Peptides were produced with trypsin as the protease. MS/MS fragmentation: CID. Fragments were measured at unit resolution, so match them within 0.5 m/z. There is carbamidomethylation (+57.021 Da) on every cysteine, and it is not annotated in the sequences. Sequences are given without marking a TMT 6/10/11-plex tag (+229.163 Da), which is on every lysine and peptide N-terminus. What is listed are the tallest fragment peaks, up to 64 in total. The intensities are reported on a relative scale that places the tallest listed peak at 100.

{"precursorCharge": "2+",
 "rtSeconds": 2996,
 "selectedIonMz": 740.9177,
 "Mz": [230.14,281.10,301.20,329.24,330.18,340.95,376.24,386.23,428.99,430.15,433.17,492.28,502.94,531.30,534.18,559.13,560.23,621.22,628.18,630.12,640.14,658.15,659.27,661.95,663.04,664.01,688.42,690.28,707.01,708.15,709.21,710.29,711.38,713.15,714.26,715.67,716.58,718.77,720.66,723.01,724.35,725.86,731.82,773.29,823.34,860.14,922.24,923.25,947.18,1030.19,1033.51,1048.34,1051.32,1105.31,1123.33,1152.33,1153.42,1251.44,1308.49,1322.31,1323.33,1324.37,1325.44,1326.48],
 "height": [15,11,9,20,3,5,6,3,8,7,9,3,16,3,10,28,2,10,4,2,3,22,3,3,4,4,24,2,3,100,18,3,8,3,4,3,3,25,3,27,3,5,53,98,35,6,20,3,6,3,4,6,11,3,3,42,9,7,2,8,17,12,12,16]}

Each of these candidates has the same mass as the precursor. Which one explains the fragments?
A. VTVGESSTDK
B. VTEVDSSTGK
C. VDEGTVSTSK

B
b and y ions that find a matching peak: 7 for A, 18 for B and 6 for C.

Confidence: 99%
What each peak is:
301.20 a1
329.24 b1
376.24 y1
433.17 y2
531.30 a3
534.18 y3
559.13 b3
560.23 b3 isotope
621.22 y4
630.12 a4
640.14 b4-H2O
658.15 b4
659.27 b4 isotope
690.28 y5-H2O
708.15 y5
709.21 y5 isotope
731.82 precursor-H2O++
773.29 b5
823.34 y6
860.14 b6
922.24 y7
923.25 y7 isotope
947.18 b7
1033.51 y8-H2O
1048.34 b8
1051.32 y8
1105.31 b9
1152.33 y9
1153.42 y9 isotope